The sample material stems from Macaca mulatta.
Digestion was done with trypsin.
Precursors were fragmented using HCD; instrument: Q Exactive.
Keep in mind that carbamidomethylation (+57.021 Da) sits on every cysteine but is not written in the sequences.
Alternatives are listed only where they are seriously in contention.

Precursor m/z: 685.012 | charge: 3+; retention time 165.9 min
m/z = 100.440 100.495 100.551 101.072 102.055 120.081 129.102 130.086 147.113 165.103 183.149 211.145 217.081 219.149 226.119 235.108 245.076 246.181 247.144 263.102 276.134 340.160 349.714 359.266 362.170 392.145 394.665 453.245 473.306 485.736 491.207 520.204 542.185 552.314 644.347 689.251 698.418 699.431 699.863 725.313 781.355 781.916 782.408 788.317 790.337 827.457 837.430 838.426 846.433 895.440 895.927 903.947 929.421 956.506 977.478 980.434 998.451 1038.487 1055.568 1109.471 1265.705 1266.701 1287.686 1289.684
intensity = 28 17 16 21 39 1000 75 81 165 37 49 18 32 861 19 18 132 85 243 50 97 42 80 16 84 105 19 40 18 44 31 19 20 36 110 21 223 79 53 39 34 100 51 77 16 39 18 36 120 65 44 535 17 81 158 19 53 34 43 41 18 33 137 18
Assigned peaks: nothing assigned
Leading candidate: none found